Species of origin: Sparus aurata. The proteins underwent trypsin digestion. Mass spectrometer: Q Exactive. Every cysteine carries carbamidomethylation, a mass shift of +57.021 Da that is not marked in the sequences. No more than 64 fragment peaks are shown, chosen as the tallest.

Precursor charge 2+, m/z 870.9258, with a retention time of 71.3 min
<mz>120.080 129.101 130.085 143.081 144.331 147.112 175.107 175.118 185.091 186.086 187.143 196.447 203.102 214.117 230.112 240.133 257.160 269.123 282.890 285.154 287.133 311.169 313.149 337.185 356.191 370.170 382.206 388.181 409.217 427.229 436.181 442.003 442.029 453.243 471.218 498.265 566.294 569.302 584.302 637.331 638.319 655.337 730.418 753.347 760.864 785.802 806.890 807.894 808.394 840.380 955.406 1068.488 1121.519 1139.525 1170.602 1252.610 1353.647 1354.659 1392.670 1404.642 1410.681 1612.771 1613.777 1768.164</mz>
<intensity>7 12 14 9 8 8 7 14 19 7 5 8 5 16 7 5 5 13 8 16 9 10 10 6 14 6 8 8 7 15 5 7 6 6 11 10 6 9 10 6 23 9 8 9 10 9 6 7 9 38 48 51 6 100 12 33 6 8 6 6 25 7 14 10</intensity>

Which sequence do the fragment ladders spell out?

For precursor m/z 870.9258 and charge 2+: neutral mass 1739.837 Da.

y ions read from the C-terminal end; the starting point is water plus a proton (19.018):
y1 175.118: +156.100 = R
y3 409.217: +234.099 = a mass that would fit A + Y, or F + S, or H + P
y5 638.319: +229.102 = a mass that would fit Q + T
y6 753.347: +115.028 = D
y7 840.380: +87.033 = S
y8 955.406: +115.026 = D
y9 1068.488: +113.082 = L/I
y10 1139.525: +71.037 = A
y11 1252.610: +113.085 = L/I
y12 1353.647: +101.037 = T
y13 1410.681: +57.034 = G
Difference between MH+ and the last y ion: 330.16 = an unassigned stretch

b series, read from the N-terminus, beginning at a proton (1.007):
b2 203.102: +202.095 = a mass that would fit A + M, or T + T
b4 388.181: +185.079 = a mass that would fit A + N, or G + Q

Given the precursor mass, the b ion at 203.102 and the y ion at 1410.681 break bonds that are 128.07 apart: Q

The steps fix (202.095 Da)QGTLALDSD(229.102 Da)(234.099 Da)R, where a mass stands for residues that they leave open. Read L as L or I.

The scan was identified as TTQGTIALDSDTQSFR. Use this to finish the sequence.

202.095 Da is TT, whose residues add up to 202.095.
229.102 Da is TQ, whose residues add up to 229.106.
234.099 Da is SF, whose residues add up to 234.100.
Its calculated mass is 1739.833 Da, and the precursor gives 1739.837.

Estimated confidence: firm, 99%
Peaks accounted for:
mz,ion
1139.53,y10
1068.49,y9
955.41,y8
840.38,y7
1252.61,y11
1410.68,y13
638.32,y5
185.09,b2-H2O
175.12,y1
269.12,internal TQG-H2O
471.22,b5-H2O
760.86,y14-H2O^2
313.15,b3-H2O
584.30,b6-H2O
287.13,internal TQG
753.35,y6
655.34,b7-H2O
388.18,b4
1354.66,y12 M+1
175.11,a2
230.11,internal TQ
120.08,imm(F)
186.09,internal QG
409.22,y3
1353.65,y12
370.17,b4-H2O
1392.67,y13-H2O
1121.52,y10-H2O
203.10,b2